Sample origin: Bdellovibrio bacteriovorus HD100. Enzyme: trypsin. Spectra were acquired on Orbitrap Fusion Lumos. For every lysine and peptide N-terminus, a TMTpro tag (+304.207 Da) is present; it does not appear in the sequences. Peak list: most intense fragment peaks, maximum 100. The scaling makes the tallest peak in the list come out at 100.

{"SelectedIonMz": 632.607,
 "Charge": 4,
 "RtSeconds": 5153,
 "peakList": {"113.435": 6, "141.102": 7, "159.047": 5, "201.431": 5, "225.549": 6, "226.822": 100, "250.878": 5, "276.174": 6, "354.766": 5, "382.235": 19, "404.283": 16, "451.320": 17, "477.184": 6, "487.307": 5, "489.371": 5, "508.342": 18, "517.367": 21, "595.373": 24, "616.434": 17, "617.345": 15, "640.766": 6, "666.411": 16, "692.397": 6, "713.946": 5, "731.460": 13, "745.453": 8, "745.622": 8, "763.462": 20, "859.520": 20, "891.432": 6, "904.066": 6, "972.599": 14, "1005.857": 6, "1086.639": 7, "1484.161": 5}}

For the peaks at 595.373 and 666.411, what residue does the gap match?
They sit 71.038 apart, and that matches alanine (A) (residue mass 71.037).

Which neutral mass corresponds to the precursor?
2526.399 Da, where the mass equals 4 times (m/z − 1.00728).

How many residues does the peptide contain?
Number of residues: 18.

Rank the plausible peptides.
VIVDQINM[Oxidation]VDGFLPASGK
Certainty: 99%
Not ruled out: none close

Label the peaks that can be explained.
y(5)²⁺ at 382.24; b(1) at 404.28; y(1) at 451.32; a(2) at 489.37; y(2) at 508.34; b(2) at 517.37; y(3) at 595.37; b(3) at 616.43; y(4) at 666.41; b(4) at 731.46; y(5)-H2O at 745.45; y(5) at 763.46; b(5) at 859.52; b(6) at 972.60; b(7) at 1086.64

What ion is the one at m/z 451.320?
m/z 451.320 is due to y(1), that is, the last residue (K), charge 1+.

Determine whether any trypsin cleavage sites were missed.
There are none.

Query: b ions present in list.
b1, b2, b3, b4, b5, b6 and b7.